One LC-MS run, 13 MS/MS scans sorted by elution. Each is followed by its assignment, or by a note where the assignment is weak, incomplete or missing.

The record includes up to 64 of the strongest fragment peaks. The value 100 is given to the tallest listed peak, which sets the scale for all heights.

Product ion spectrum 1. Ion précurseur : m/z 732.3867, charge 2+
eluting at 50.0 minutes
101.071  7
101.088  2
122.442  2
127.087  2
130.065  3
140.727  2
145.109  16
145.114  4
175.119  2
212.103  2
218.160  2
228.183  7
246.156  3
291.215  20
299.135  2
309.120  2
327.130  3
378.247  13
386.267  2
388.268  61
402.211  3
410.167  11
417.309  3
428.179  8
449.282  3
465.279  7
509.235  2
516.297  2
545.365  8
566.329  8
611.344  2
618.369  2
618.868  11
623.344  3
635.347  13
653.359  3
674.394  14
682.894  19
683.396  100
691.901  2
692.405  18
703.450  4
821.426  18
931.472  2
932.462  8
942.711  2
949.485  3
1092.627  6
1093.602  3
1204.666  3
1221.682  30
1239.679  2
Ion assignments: immonium Q 101.07 | whole tag 145.11 | y1 291.22 | y2 378.25 | b1 417.31 | y3 465.28 | b2 545.37 | y4 566.33 | y5-H3PO4 635.35 | precursor-H3PO4++ 683.40 | a3 703.45 | y6-H3PO4 821.43 | y7-H3PO4 949.49
Match: [+144.1021]-K[+144.1021]QWS[+79.9663]TSSK[+144.1021], high
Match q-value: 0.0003
Source protein: Membrane-associated phosphatidylinositol transfer protein 2 (Pitpnm2, Q6ZPQ6)

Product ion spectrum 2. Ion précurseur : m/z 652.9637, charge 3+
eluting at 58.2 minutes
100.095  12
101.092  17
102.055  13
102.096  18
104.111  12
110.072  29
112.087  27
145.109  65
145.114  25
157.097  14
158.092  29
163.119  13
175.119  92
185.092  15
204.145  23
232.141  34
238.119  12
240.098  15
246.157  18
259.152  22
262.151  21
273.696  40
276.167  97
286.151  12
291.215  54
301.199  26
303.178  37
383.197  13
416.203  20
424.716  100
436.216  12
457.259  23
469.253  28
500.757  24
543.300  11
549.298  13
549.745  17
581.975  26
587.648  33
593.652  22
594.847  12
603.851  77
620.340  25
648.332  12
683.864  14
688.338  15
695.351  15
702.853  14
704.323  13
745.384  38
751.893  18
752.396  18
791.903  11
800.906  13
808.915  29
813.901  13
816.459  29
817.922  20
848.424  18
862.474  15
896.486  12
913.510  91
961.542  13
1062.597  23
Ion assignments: immonium H 110.07 | immonium R-NH3 112.09 | whole tag 145.11 | y1-NH3 158.09 | y1 175.12 | b1 259.15 | y2 262.15 | b6-H3PO4++ 383.20 | y4 436.22 | y9++ 457.26 | y5 549.30 | y6 620.34 | y8 816.46 | y9-NH3 896.49 | y9 913.51
Match: [+144.1021]-NHS[+79.9663]GSRT[+79.9663]PPVALSSSR, low; [+144.1021]-NHSGS[+79.9663]RT[+79.9663]PPVALSSSR, very low; [+144.1021]-NHS[+79.9663]GS[+79.9663]RTPPVALSSSR, very low
Same sequence; the site is what is uncertain.
Source protein: Serine/arginine repetitive matrix protein 2 (Srrm2, Q8BTI8)

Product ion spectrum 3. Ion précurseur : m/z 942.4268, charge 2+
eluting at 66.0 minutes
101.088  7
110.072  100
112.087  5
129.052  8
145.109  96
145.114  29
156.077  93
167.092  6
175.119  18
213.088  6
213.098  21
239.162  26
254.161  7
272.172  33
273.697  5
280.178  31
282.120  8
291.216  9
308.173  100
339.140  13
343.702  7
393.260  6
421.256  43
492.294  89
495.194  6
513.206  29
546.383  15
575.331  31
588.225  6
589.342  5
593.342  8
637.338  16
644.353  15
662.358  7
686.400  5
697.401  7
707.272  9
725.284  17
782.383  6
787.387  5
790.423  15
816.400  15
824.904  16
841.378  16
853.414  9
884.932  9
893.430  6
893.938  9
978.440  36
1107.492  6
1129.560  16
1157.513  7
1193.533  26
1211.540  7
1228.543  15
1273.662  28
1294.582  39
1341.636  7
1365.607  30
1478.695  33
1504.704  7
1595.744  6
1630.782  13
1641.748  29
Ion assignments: immonium H 110.07 | immonium R-NH3 112.09 | whole tag 145.11 | y1 156.08 | internal PD 213.09 | y2 213.10 | internal PR 254.16 | a1 280.18 | y3-H3PO4 282.12 | b1 308.17 | y4-H3PO4 339.14 | a2 393.26 | b2 421.26 | b3 492.29 | y6-H3PO4 513.21 | b4-H2O 575.33 | b4 593.34 | b10++ 637.34 | b5-H2O 662.36 | y8-H3PO4 725.28 | b14-H3PO4++ 787.39 | b6-H2O 790.42 | precursor-H3PO4++ 893.43 | precursor-H3PO4++ isotope 893.94 | y10-H3PO4 978.44 | y12-H3PO4 1193.53 | b10 1273.66 | y13-H3PO4 1294.58 | y14-H3PO4 1365.61 | y15-H3PO4 1478.70 | b15-H3PO4 1630.78
Match: [+144.1021]-YLATSQPRPDSSGS[+79.9663]GH, low; [+144.1021]-YLATSQPRPDS[+79.9663]SGSGH, very low; [+144.1021]-YLATSQPRPDSS[+79.9663]GSGH, very low
Same sequence; the site is what is uncertain.
Source protein: Protein tweety homolog 3 (Ttyh3, Q6P5F7)

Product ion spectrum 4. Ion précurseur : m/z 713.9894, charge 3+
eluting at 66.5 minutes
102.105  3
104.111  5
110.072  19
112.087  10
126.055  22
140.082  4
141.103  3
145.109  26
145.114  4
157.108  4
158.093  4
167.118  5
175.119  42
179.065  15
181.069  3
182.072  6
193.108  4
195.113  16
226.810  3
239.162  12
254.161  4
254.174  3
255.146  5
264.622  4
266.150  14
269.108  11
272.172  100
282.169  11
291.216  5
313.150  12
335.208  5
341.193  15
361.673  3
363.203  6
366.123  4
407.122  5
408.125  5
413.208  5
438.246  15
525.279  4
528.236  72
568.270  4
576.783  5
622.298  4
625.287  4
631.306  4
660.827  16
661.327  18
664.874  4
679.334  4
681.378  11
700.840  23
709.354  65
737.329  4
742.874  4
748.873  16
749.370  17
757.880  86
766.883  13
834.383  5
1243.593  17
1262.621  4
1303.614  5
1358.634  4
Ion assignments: immonium H 110.07 | immonium R-NH3 112.09 | whole tag 145.11 | y1-H2O 157.11 | y1-NH3 158.09 | internal PP-CO 167.12 | y1 175.12 | internal PP 195.11 | y2-H2O 254.16 | a1 254.17 | y2-NH3 255.15 | b3++ 264.62 | internal PPA 266.15 | y2 272.17 | b1 282.17 | b4++ 313.15 | y3-H3PO4 341.19 | b5++ 361.67 | internal PPPA 363.20 | b2 413.21 | y4-H3PO4 438.25 | y5-H3PO4 525.28 | b3 528.24 | y10-H3PO4++ 576.78 | b4 625.29 | y12-H3PO4++ 660.83 | y12-H3PO4++ isotope 661.33 | y6-H3PO4 681.38 | y13-H3PO4++ 709.35 | y14-H3PO4++ 757.88
Match: [+144.1021]-HMDPPPAPMQDRSPS[+79.9663]PR, fairly high; [+144.1021]-HMDPPPAPMQDRS[+79.9663]PSPR, very low
Same sequence; the site is what is uncertain.
Source protein: Microtubule-associated protein 1B (Map1b, P14873)

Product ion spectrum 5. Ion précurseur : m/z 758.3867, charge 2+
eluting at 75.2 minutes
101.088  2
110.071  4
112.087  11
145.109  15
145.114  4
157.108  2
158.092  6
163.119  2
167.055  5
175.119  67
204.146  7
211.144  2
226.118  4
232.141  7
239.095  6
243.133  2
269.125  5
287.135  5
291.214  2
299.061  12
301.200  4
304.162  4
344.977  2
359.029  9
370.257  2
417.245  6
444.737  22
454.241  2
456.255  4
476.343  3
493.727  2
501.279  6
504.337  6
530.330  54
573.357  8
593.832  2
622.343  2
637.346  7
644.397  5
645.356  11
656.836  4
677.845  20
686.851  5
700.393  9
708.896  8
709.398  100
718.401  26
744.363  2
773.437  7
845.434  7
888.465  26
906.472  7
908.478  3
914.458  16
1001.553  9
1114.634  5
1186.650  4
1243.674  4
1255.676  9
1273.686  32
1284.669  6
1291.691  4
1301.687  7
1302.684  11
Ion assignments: immonium R-NH3 112.09 | whole tag 145.11 | y1-H2O 157.11 | y1-NH3 158.09 | y1 175.12 | a1 204.15 | b1 232.14 | internal LE 243.13 | y2-NH3 287.14 | y2 304.16 | y3 417.25 | b6-H3PO4++ 444.74 | a2 476.34 | b6++ 493.73 | b7-H3PO4++ 501.28 | b2 504.34 | y4 530.33 | b3-H3PO4 573.36 | y9-H3PO4++ 593.83 | b9-H3PO4++ 622.34 | b4-H3PO4 644.40 | y5 645.36 | precursor-H3PO4++ 709.40 | b5-H3PO4 773.44 | y7 845.43 | b6-H3PO4 888.47 | y8-H3PO4 914.46 | b7-H3PO4 1001.55 | b8-H3PO4 1114.63 | y9-H3PO4 1186.65 | b9-H3PO4 1243.67
Match: [+144.1021]-SK[+144.1021]S[+79.9663]AEDLLER, high
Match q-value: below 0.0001
Source protein: Protein Shroom3 (Shroom3, Q9QXN0)

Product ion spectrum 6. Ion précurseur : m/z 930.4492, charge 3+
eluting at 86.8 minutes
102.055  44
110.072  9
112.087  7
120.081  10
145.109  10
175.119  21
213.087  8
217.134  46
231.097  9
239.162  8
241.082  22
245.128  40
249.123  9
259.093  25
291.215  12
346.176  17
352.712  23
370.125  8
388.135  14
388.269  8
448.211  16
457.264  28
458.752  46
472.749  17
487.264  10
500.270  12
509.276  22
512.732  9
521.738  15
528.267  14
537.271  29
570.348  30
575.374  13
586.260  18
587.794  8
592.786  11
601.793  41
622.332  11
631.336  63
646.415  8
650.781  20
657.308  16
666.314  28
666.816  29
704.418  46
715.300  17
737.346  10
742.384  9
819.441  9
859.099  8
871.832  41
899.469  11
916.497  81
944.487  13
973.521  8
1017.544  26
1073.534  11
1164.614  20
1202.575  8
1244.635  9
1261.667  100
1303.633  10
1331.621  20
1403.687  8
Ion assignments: immonium E 102.06 | immonium R-NH3 112.09 | immonium F 120.08 | whole tag 145.11 | y1 175.12 | internal PD 213.09 | internal PF-CO 217.13 | internal TE 231.10 | internal EE-H2O 241.08 | internal PF 245.13 | internal FT 249.12 | internal EE 259.09 | internal PFT 346.18 | y4++ 352.71 | internal EEE-H2O 370.13 | internal EEE 388.14 | b7-H2O++ 448.21 | b3-H3PO4 457.26 | y6++ 458.75 | b8-H3PO4++ 472.75 | y7-H2O++ 500.27 | y7++ 509.28 | b8-H2O++ 512.73 | b8++ 521.74 | b9-H3PO4++ 537.27 | b4-H3PO4 570.35 | y3 575.37 | b9++ 586.26 | b10-H3PO4++ 601.79 | y9-H2O++ 622.33 | y9++ 631.34 | b10++ 650.78 | b11-H3PO4++ 666.31 | b11-H3PO4++ isotope 666.82 | y4 704.42 | b11++ 715.30 | b5-H2O 737.35 | internal PDEQK[+144.1021] 742.38 | y5 819.44 | y6-NH3 899.47 | y6 916.50 | b8-H3PO4 944.49 | y7 1017.54 | b9-H3PO4 1073.53 | y8 1164.61 | b10-H3PO4 1202.58 | y9-NH3 1244.64 | y9 1261.67 | b11-H3PO4 1331.62
Match: [+144.1021]-RS[+79.9663]SISGTEEEEVPFTPDEQK[+144.1021]R, low; [+144.1021]-RSS[+79.9663]ISGTEEEEVPFTPDEQK[+144.1021]R, low
Same sequence; the site is what is uncertain.

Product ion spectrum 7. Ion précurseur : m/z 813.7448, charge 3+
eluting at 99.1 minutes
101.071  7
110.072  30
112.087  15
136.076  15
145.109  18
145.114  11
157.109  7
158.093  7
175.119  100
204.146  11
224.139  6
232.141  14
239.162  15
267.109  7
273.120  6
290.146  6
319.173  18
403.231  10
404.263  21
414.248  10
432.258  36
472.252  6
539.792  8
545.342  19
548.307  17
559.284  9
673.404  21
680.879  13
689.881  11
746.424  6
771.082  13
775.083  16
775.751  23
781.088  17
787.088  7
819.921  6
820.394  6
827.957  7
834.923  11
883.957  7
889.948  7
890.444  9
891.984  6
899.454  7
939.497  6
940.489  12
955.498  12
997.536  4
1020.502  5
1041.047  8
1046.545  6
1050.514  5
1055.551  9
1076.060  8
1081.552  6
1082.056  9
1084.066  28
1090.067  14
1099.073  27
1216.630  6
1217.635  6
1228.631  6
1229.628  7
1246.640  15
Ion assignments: immonium Q 101.07 | immonium H 110.07 | immonium R-NH3 112.09 | immonium Y 136.08 | whole tag 145.11 | y1-H2O 157.11 | y1-NH3 158.09 | y1 175.12 | a1 204.15 | b1 232.14 | internal HE 267.11 | y2-NH3 273.12 | y2 290.15 | b2 319.17 | y3 403.23 | a3 404.26 | b3-H2O 414.25 | b3 432.26 | y4-H3PO4 472.25 | b8-NH3++ 539.79 | b4 545.34 | b8++ 548.31 | y5-H3PO4 559.28 | b5 673.40 | b11-H2O++ 680.88 | b11++ 689.88 | b12++ 746.42 | precursor-H3PO4+++ 781.09 | b13++ 827.96 | y14-H3PO4++ 834.92 | b14++ 891.98 | b7 939.50 | y16-H3PO4++ 955.50 | y9-H3PO4 1050.51 | y18-H3PO4++ 1055.55 | b18-H3PO4++ 1084.07 | y11-H3PO4 1246.64
Match: [+144.1021]-SSILQHERPVSIYQSS[+79.9663]IDR, fairly high; [+144.1021]-SSILQHERPVSIYQS[+79.9663]SIDR, very low
Same sequence; the site is what is uncertain.
Source protein: Sorbin and SH3 domain-containing protein 2 (Sorbs2, Q3UTJ2)

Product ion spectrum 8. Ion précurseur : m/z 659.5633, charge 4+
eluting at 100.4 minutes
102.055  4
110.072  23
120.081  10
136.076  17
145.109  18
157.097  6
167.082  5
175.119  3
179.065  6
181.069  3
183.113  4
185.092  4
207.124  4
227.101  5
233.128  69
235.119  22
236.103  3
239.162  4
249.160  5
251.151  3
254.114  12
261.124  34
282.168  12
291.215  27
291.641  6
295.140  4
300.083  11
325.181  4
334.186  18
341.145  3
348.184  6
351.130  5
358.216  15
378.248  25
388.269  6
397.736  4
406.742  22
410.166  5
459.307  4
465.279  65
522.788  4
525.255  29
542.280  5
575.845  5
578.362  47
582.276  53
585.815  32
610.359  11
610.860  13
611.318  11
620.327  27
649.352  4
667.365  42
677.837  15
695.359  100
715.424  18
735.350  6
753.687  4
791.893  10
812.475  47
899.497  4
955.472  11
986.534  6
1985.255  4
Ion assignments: immonium H 110.07 | immonium Y 136.08 | whole tag 145.11 | internal PS-CO 157.10 | internal PS-H2O 167.08 | internal PS 185.09 | internal PH-CO 207.12 | internal PY-CO 233.13 | internal PH 235.12 | internal HL 251.15 | internal PY 261.12 | b1 282.17 | y1 291.22 | b4++ 291.64 | b5++ 348.18 | y5++ 358.22 | y2 378.25 | y6-H2O++ 397.74 | y6++ 406.74 | y3 465.28 | b3 525.26 | y4 578.36 | b4 582.28 | y10++ 585.82 | y11-H3PO4++ 620.33 | a5 667.37 | y12-H3PO4++ 677.84 | b5 695.36 | y5 715.42 | y13-H3PO4++ 735.35 | y14-H3PO4++ 791.89 | y6 812.48 | b7 955.47 | y8 986.53
Match: [+144.1021]-HQDGLPYIDDS[+79.9663]PSSSPHLSSK[+144.1021], high
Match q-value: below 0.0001
Source protein: Breakpoint cluster region protein (Bcr, Q6PAJ1)

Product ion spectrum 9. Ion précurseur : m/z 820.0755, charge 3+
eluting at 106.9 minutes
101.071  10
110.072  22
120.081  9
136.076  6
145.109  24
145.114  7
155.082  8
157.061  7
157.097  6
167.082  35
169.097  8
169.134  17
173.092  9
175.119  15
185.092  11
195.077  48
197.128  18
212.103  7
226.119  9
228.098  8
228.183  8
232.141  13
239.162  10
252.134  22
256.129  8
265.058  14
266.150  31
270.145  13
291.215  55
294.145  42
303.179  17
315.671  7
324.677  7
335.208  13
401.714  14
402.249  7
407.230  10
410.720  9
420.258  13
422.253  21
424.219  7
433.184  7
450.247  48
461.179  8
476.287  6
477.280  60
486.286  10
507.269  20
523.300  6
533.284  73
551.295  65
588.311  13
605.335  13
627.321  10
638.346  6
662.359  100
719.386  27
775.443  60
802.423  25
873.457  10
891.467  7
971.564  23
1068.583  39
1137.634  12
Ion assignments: immonium Q 101.07 | immonium F 120.08 | whole tag 145.11 | internal AT-H2O 155.08 | internal PS-CO 157.10 | internal PS-H2O 167.08 | internal PA 169.10 | internal PV-CO 169.13 | internal AT 173.09 | internal PS 185.09 | internal PV 197.13 | b1 232.14 | internal TPA-H2O 252.13 | internal S[+79.9663]P 265.06 | internal TPA 270.15 | y1 291.22 | b2 303.18 | y2-H2O 402.25 | y2 420.26 | a3 422.25 | b3 450.25 | y3 477.28 | y8++ 486.29 | a4 523.30 | b4-H2O 533.28 | b4 551.30 | y4-NH3 588.31 | y4 605.34 | y5 662.36 | b6 719.39 | y6 775.44 | b7-H2O 802.42 | b8-H2O 873.46 | b8 891.47 | y8 971.56 | y10-H2O 1137.63
Match: [+144.1021]-SAFTPATATGSS[+79.9663]PSPVLGQGEK[+144.1021], very low; [+144.1021]-SAFTPATATGSSPS[+79.9663]PVLGQGEK[+144.1021], very low; [+144.1021]-SAFTPATAT[+79.9663]GSSPSPVLGQGEK[+144.1021], very low; [+144.1021]-SAFTPATATGS[+79.9663]SPSPVLGQGEK[+144.1021], very low
Same sequence; the site is what is uncertain.
Source protein: Intersectin-1 (Itsn1, Q9Z0R4)

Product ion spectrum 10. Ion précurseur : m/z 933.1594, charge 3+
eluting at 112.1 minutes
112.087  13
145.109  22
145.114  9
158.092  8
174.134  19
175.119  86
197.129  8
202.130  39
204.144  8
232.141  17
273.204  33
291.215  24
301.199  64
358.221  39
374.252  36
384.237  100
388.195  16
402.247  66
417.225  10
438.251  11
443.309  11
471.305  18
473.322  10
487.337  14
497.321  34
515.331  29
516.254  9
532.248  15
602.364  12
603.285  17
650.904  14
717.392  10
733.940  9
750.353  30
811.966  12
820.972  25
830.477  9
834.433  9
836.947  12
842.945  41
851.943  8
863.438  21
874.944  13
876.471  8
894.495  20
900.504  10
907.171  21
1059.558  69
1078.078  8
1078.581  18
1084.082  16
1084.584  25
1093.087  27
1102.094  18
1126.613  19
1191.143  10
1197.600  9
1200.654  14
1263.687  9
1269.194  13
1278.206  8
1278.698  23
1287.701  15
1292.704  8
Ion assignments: immonium R-NH3 112.09 | whole tag 145.11 | y1-NH3 158.09 | a1 174.13 | y1 175.12 | internal PV 197.13 | b1 202.13 | a2 273.20 | b2 301.20 | a3 374.25 | b3-H2O 384.24 | b3 402.25 | internal PYR 417.23 | a4 487.34 | b4-H2O 497.32 | b4 515.33 | y5 532.25 | y6 603.29 | b9++ 650.90 | b11-H3PO4++ 733.94 | y7 750.35 | b13-H3PO4++ 820.97 | y8 863.44 | precursor-H3PO4+++ 900.50 | y10 1059.56 | y19-H3PO4++ 1093.09
Match: [+144.1021]-GVTIPYRPK[+144.1021]PS[+79.9663]SSPVIFAGGQDR, low; [+144.1021]-GVTIPYRPK[+144.1021]PSSS[+79.9663]PVIFAGGQDR, low
Same sequence; the site is what is uncertain.
Source protein: Poly(rC)-binding protein 2 (Pcbp2, Q61990)

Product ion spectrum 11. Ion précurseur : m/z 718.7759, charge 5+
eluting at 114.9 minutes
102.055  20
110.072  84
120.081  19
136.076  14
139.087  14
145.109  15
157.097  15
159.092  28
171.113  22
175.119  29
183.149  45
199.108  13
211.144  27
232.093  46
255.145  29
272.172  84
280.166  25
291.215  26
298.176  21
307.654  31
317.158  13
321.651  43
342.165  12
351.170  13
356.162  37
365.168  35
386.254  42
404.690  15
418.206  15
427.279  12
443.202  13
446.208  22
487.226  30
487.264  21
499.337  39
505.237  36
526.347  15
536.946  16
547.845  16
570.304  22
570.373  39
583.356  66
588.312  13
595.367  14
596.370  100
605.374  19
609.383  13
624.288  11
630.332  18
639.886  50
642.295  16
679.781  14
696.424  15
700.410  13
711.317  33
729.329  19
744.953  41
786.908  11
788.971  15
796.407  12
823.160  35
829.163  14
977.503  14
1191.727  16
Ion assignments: immonium H 110.07 | whole tag 145.11 | internal GI 171.11 | y1 175.12 | internal PL-CO 183.15 | internal PT 199.11 | internal PL 211.14 | y2-NH3 255.15 | y2 272.17 | internal SPL-H2O 280.17 | internal SPL 298.18 | b2 317.16 | b5++ 321.65 | b6-H2O++ 356.16 | b6++ 365.17 | b7-H2O++ 404.69 | b3 418.21 | internal PGK[+144.1021] 427.28 | b4-H2O 487.23 | b4 505.24 | internal PGK[+144.1021]V 526.35 | y9-H3PO4++ 547.85 | y5 583.36 | y10-H3PO4++ 596.37 | b5-H2O 624.29 | y11-H3PO4++ 639.89 | b5 642.30 | y12-H3PO4++ 696.42 | internal PGK[+144.1021]VSS 700.41 | b6-H2O 711.32 | b6 729.33 | y13-H3PO4++ 744.95 | y10-H3PO4 1191.73
Match: [+144.1021]-GDTSHSPT[+79.9663]PGK[+144.1021]VSSPLSPLSPGIK[+144.1021]S[+79.9663]PTIPR, very low; [+144.1021]-GDTSHSPTPGK[+144.1021]VSSPLS[+79.9663]PLSPGIK[+144.1021]S[+79.9663]PTIPR, very low; [+144.1021]-GDTSHSPTPGK[+144.1021]VSS[+79.9663]PLSPLSPGIK[+144.1021]S[+79.9663]PTIPR, very low; [+144.1021]-GDTSHS[+79.9663]PTPGK[+144.1021]VSSPLSPLSPGIK[+144.1021]S[+79.9663]PTIPR, very low
Same sequence; the site is what is uncertain.

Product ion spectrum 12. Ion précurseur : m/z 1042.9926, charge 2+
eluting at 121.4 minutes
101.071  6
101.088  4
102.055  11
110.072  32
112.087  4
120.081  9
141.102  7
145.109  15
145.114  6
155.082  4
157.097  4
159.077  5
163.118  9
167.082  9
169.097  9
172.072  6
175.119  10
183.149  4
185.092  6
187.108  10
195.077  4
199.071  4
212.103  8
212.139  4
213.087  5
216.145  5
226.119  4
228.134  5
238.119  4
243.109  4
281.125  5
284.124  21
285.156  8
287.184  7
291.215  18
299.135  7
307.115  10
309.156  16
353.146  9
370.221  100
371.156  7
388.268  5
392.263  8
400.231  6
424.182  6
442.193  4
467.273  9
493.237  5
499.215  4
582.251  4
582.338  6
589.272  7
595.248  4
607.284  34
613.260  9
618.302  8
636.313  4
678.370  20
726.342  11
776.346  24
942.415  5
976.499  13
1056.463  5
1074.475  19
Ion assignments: whole tag 145.11 | y2-H2O 169.10 | y2 187.11 | b1 216.15 | internal AGN 243.11 | internal NPS-H2O 281.13 | internal PAD 284.12 | internal GNL 285.16 | b2 287.18 | internal NPS 299.14 | internal PPN 309.16 | b3-H3PO4 370.22 | internal PADS 371.16 | internal PADSA 442.19 | b4-H3PO4 467.27 | internal PPNPS 493.24 | internal PADSAG 499.22 | internal PSNPAD 582.25 | internal PPNPSN 607.28 | b6-H3PO4 678.37 | b6 776.35 | b8-H2O 942.42 | b9-H3PO4 976.50 | b9-H2O 1056.46 | b9 1074.48
Match: [+144.1021]-AAT[+79.9663]PPNPSNPADSAGNLVAP, fairly high
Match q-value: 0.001
Source protein: BAG family molecular chaperone regulator 3 (Bag3, Q9JLV1)

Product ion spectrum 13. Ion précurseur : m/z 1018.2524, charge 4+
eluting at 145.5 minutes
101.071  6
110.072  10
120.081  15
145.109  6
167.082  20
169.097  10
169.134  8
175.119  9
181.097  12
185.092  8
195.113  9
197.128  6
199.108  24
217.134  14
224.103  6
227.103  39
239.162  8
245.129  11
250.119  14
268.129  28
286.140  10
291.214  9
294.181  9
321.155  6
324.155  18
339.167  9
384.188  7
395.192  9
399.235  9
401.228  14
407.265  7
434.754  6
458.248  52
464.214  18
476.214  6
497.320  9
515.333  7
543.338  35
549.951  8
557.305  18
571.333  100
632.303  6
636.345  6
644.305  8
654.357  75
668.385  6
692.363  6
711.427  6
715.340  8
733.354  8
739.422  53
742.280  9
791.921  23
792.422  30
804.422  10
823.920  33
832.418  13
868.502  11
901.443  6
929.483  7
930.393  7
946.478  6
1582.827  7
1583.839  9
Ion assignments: immonium Q 101.07 | immonium H 110.07 | immonium F 120.08 | whole tag 145.11 | internal PS-H2O 167.08 | internal PA 169.10 | internal VP-CO 169.13 | y1 175.12 | internal PT-H2O 181.10 | internal PS 185.09 | internal PP 195.11 | internal VP 197.13 | internal PT 199.11 | internal PF-CO 217.13 | internal PE 227.10 | internal PF 245.13 | internal PST-H2O 268.13 | internal PST 286.14 | internal PPV 294.18 | internal PPE 324.16 | internal APPE 395.19 | b3 401.23 | internal PPVL 407.27 | b4 458.25 | a5 543.34 | y5 557.31 | b5 571.33 | y6-H2O 636.35 | y6 654.36 | b6 668.39 | a7 711.43 | b7 739.42 | y16-CH4SO++ 791.92 | y16-CH4SO++ isotope 792.42 | y16++ 823.92 | y16-CH4SO 1582.83 | y16-CH4SO isotope 1583.84
Match: [+144.1021]-AGQGIPAPPEAS[+79.9663]PTAVPEPSTPFPPVLASGM[+15.9949]SHPPPTSR, very low; [+144.1021]-AGQGIPAPPEASPTAVPEPST[+79.9663]PFPPVLASGM[+15.9949]SHPPPTSR, very low; [+144.1021]-AGQGIPAPPEASPTAVPEPS[+79.9663]TPFPPVLASGM[+15.9949]SHPPPTSR, very low
Same sequence; the site is what is uncertain.

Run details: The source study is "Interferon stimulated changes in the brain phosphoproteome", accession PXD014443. Material from Mus musculus was analysed. Recorded for this sample: material: primary astrocytes; extract: singly phosphorylated peptides; fraction: 2. The proteins were cleaved with trypsin. Instrument: Q Exactive.